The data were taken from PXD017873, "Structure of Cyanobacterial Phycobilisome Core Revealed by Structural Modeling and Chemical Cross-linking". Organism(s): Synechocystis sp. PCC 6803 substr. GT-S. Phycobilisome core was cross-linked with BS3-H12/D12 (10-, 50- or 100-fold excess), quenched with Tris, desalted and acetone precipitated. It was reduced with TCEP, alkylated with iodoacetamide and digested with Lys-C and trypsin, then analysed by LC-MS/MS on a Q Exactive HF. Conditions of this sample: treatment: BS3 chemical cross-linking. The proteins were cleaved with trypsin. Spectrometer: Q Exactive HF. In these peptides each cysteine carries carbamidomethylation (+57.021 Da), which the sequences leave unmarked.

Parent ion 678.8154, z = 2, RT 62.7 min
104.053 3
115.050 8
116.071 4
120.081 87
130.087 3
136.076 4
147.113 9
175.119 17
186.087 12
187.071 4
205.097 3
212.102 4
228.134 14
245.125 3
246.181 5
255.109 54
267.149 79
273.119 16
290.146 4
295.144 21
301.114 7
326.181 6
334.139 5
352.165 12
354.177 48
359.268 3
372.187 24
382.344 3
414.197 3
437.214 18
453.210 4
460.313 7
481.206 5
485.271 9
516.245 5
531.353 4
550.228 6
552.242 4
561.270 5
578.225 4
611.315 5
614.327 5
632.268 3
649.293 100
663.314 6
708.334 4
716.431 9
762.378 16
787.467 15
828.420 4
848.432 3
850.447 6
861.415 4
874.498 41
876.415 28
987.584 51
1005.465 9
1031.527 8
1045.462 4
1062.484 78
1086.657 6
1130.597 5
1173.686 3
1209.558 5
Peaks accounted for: 120.081 (imm F) | 175.119 (y1) | 187.071 (internal GE) | 205.097 (internal FG) | 228.134 (internal NL) | 267.149 (a2) | 273.119 (y2-NH3) | 290.146 (y2) | 295.144 (b2) | 301.114 (internal GEN) | 334.139 (internal FGE) | 352.165 (b3) | 414.197 (internal GENL) | 437.214 (y3) | 453.210 (a4) | 481.206 (b4) | 552.242 (y4) | 578.225 (b5-NH3) | 632.268 (y5-NH3) | 649.293 (y5) | 708.334 (b6) | 762.378 (y6) | 876.415 (y7) | 1005.465 (y8) | 1045.462 (y9-NH3) | 1062.484 (y9) | 1209.558 (y10)
Assignment: FFGENLPDFDR
Confidence: near certain, 99%
Mods: none | Formula: C63H85N15O19 | Calculated mass: 1355.6146 Da | Precursor mass error: +1.2 ppm | Share of listed intensity explained: 58% | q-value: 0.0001 | Precursor neutral mass: 1355.616 Da | Order not fixed by the main ion series: none